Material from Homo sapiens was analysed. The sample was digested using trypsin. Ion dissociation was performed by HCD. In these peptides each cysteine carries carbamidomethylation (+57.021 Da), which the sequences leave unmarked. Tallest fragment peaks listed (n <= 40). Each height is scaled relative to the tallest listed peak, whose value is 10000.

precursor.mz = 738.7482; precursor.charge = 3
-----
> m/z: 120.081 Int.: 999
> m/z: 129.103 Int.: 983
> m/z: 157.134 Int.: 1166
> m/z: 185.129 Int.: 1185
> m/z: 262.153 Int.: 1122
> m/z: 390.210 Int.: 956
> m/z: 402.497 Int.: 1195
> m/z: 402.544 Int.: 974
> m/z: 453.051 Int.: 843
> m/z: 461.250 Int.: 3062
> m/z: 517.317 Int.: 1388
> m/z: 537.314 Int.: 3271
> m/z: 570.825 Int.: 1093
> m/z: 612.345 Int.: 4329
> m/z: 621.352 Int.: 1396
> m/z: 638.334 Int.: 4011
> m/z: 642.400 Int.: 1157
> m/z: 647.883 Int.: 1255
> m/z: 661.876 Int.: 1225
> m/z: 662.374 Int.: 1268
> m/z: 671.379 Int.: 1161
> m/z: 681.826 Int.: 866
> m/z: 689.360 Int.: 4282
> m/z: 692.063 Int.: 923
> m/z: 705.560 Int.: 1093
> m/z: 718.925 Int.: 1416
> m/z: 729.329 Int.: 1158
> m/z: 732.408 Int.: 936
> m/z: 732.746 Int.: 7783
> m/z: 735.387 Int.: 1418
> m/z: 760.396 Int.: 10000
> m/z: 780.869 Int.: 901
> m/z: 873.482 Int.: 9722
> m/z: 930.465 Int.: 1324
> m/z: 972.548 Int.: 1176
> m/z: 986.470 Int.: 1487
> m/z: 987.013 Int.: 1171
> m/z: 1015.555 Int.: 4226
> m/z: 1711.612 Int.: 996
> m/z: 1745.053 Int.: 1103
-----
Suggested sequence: LAFGKPLVEQGTVLADIAQSR isolated at M+1, probability 85%; else other, probability 15%
PTMs: none | Molecular formula: C99H165N27O30 | Monoisotopic mass: 2212.2216 Da | Share of listed intensity explained: 65% | Bonds covered: 10 of 20
Matched peaks:
262.153: y2
390.210: y3
461.250: y4
689.360: y6
760.396: y7
873.482: y8
972.548: y9
185.129: b2
517.317: b5
570.825: b11++
621.352: b12++
735.387: y14-NH3++
612.345: b12-H2O++
661.876: b13-H2O++
662.374: b13-NH3++
718.925: b14-NH3++
157.134: a2
732.408: prec-H2O+++
732.746: prec-NH3+++
120.081: imm(F)